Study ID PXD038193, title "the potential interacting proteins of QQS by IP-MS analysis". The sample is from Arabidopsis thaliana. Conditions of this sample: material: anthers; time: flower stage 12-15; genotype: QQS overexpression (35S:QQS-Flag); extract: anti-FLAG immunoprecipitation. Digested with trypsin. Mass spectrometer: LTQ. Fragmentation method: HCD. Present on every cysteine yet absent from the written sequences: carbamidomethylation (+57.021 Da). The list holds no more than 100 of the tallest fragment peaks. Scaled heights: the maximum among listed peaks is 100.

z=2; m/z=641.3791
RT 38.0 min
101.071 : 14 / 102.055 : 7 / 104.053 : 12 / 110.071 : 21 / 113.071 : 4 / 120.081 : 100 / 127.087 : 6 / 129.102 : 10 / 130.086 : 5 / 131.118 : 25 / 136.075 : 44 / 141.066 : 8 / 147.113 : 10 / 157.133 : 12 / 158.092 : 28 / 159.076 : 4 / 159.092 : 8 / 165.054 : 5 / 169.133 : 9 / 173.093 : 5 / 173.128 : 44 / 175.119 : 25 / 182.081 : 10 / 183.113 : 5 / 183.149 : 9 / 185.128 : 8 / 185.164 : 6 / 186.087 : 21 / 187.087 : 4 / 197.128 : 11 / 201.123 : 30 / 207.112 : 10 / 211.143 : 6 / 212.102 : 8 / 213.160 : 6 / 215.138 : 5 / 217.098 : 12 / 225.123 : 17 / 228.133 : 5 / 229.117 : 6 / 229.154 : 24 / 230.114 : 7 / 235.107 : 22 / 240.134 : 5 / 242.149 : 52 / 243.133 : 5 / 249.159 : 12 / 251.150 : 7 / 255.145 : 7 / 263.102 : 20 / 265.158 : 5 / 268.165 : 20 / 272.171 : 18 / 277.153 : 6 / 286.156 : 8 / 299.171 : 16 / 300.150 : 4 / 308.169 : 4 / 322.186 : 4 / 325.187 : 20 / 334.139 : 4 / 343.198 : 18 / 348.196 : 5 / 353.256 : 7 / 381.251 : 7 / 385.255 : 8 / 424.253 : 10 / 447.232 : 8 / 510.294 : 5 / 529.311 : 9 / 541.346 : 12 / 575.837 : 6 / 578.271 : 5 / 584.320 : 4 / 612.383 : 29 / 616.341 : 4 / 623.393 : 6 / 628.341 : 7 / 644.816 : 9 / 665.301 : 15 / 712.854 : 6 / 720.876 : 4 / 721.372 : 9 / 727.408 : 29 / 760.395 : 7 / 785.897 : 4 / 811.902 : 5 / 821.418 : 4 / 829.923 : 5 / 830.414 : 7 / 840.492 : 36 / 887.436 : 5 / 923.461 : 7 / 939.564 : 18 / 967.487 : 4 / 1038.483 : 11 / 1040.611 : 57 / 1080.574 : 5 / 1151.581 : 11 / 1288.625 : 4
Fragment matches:
ion	m/z
y1 +R	175.119
y2 +P	272.171
y3 +I	385.255
y5 +GV	541.346
y6 +A	612.383
y7 +D	727.408
y8 +I	840.492
y9 +V	939.564
y10 +T	1040.611
b2 +IQ	242.149
b3 +T	343.198
y1-NH3	158.092
y2-NH3	255.145
y11-H2O^2+	575.837
b2-NH3	225.123
b3-H2O	325.187
b4-H2O	424.253
int(AGV)	228.133
Imm-Q	101.071
Rank 1: IQTVIDAGVIPR (confidence 0.99)
Modifications: none; Precursor mass error: -1.2 ppm; Explained intensity: 32%; Bonds covered: 9 of 11; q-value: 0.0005; Observed mass: 1280.744 Da; Residues whose order the peaks leave open: I1-Q2, G8-V9
Another precursor seems to contribute: NALYAVHLDYGSSPVGTR, 3+, precursor 640.66. Ions: b2 186.087, b3 299.171, y5 529.311, y6 616.341, y8 760.395, y9 923.461, y10 1038.483, y12 1288.625